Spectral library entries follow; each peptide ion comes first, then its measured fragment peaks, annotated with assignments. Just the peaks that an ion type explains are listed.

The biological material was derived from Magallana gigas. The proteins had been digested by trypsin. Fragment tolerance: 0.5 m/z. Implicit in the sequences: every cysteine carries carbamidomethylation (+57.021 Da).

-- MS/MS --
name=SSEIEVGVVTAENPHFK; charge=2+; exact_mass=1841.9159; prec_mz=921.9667
431.20 = 8.5 (y3)
510.30 = 10.1 (y4-18)
528.28 = 29.5 (y4 or b5-18)
546.22 = 8.6 (b5)
642.39 = 17.5 (y5)
645.40 = 10.5 (b6)
684.37 = 6.2 (b7-18)
702.40 = 12.5 (b7)
770.48 = 8.2 (y14^2)
771.41 = 38.2 (y6)
772.48 = 10.6 (y6 isotope)
783.44 = 16.6 (b8-18)
784.58 = 7.1 (b8-18 isotope)
801.43 = 30.3 (b8)
802.44 = 9.5 (b8 isotope)
842.40 = 40.1 (y7)
843.40 = 14.4 (y7 isotope)
943.49 = 80.8 (y8)
944.45 = 28.1 (y8 isotope)
983.52 = 8.9 (b10-18)
1001.42 = 10.6 (b10)
1042.49 = 91.3 (y9)
1043.53 = 42.8 (y9 isotope)
1054.57 = 10.8 (b11-18)
1141.61 = 29.6 (y10)
1142.48 = 17.2 (y10 isotope)
1198.62 = 100.0 (y11)
1199.63 = 63.8 (y11 isotope)
1201.59 = 9.2 (b12)
1297.71 = 32.4 (y12)
1298.71 = 14.8 (y12 isotope)
1315.69 = 10.1 (b13)
1426.71 = 11.1 (y13)
1549.85 = 9.7 (b15)
Reliability: almost certain

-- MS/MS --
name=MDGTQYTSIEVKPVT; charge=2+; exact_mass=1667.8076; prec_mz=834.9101
316.35 = 30.1 (y3)
444.39 = 100.0 (y4)
543.40 = 26.7 (y5)
654.45 = 21.8 (y6-18)
672.40 = 83.8 (y6)
673.49 = 19.6 (y6 isotope)
678.24 = 29.2 (b6-18)
775.65 = 45.1 (b14^2)
779.42 = 26.1 (b7-18)
785.45 = 42.2 (y7)
797.43 = 25.4 (b7)
798.47 = 16.2 (b7 isotope)
825.73 = 72.6 (precursor-18^2)
872.55 = 44.4 (y8)
873.58 = 22.0 (y8 isotope)
973.60 = 45.6 (y9)
974.59 = 30.5 (y9 isotope)
979.45 = 33.1 (b9-18)
997.45 = 29.2 (b9)
1126.46 = 21.2 (b10)
1136.67 = 54.2 (y10)
1137.62 = 19.3 (y10 isotope)
1207.55 = 52.3 (b11-18)
1225.58 = 60.2 (b11)
1226.59 = 42.3 (b11 isotope)
1353.68 = 51.9 (b12)
1354.70 = 25.9 (b12 isotope)
Reliability: almost certain

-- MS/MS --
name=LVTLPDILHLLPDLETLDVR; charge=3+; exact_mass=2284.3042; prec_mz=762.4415
274.22 = 2.9 (y2)
409.31 = 3.6 (b4-18)
529.40 = 12.7 (y9^2)
558.38 = 3.2 (b10^2)
606.08 = 10.9 (b11-18^2)
720.95 = 2.5 (b13^2)
732.32 = 4.6 (y6)
733.21 = 2.7 (y6 isotope)
847.48 = 2.6 (b8-18)
892.54 = 3.7 (b16^2)
930.24 = 62.0 (y16^2)
986.85 = 8.4 (y17^2)
1006.75 = 2.4 (b18^2)
1037.25 = 100.0 (y18^2)
1056.12 = 3.6 (b19^2)
1057.48 = 24.0 (y9)
1058.53 = 8.7 (y9 isotope)
1228.72 = 4.8 (b11)
1229.77 = 3.9 (b11 isotope)
Reliability: almost certain

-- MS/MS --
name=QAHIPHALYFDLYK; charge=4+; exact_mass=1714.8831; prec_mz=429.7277
310.25 = 11.0 (y2)
378.36 = 6.8 (b7^2)
423.30 = 22.4 (y3)
424.28 = 2.8 (y3 isotope)
434.90 = 7.1 (b8^2)
507.48 = 19.2 (b9-18^2)
516.39 = 100.0 (b9^2)
538.20 = 34.6 (y4)
539.23 = 10.2 (y4 isotope)
589.93 = 25.9 (b10^2)
647.52 = 37.0 (b11^2)
685.32 = 3.8 (y5)
Reliability: almost certain